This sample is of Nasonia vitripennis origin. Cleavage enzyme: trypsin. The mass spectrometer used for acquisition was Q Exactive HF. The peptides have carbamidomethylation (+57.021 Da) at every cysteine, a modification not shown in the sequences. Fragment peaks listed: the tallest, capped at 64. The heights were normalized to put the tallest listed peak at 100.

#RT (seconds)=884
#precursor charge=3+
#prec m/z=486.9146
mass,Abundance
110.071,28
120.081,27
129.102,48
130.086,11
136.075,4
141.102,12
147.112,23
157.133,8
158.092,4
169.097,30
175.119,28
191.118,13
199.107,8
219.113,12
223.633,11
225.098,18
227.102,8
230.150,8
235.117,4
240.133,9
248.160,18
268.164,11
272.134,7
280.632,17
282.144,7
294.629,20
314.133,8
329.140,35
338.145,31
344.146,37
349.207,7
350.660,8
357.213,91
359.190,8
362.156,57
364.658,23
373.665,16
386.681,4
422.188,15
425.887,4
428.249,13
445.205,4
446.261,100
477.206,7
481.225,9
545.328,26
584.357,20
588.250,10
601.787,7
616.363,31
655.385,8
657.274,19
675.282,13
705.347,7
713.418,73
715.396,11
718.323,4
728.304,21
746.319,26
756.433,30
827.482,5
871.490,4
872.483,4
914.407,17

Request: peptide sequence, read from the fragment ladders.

The precursor m/z of 486.9146 at charge 3+ translates to a neutral mass of 1457.722 Da.

Series: y; read from: C-terminus; start: water plus a proton (19.018):
y1 147.112: +128.094 = K
y2 248.160: +101.048 = T
y3 349.207: +101.047 = T
y4 446.261: +97.054 = P
y5 545.328: +99.067 = V
y6 616.363: +71.035 = A
y7 713.418: +97.055 = P
y9 871.490: +158.072 = maybe A + S, or G + T; order not shown
How far from the last y ion to MH+? 587.24 = residues not identified by this step

In the b series, reading runs from the N-terminus and begins at a proton (1.007):
b2 225.098: +224.091 = maybe H + S; order not shown
b3 362.156: +137.058 = H
b5 588.250: +226.094 = maybe E + P; order not shown
b6 675.282: +87.032 = S
b7 746.319: +71.037 = A
b9 914.407: +168.088 = maybe A + P; order not shown

Combined: (224.091 Da)H(226.094 Da)SAPAVPTTK. These steps give only the mass of each gap.

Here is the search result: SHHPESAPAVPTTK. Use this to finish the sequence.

SH accounts for the 224.091 gap (calc. 224.091).
PE accounts for the 226.094 gap (calc. 226.095).
The whole peptide comes to 1457.726 Da, against 1457.722 measured.

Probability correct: 99%
Peak identities: 110.07 H immonium; 129.10 y(1)-H2O; 130.09 y(1)-NH3; 141.10 int. AP-CO; 147.11 y(1); 169.10 int. AP; 199.11 int. PT; 223.63 y(4)++; 225.10 b(2); 227.10 int. PE; 230.15 y(2)-H2O; 235.12 int. HP; 240.13 int. APA; 248.16 y(2); 268.16 int. PAV; 294.63 b(5)++; 314.13 int. PES; 329.14 b(6)-H2O++; 338.15 b(6)++; 344.15 b(3)-H2O; 349.21 y(3); 357.21 y(7)++; 362.16 b(3); 364.66 b(7)-H2O++; 373.67 b(7)++; 422.19 b(8)++; 428.25 y(4)-H2O; 446.26 y(4); 545.33 y(5); 588.25 b(5); 616.36 y(6); 657.27 b(6)-H2O; 675.28 b(6); 713.42 y(7); 718.32 a(7); 728.30 b(7)-H2O; 746.32 b(7); 871.49 y(9); 914.41 b(9)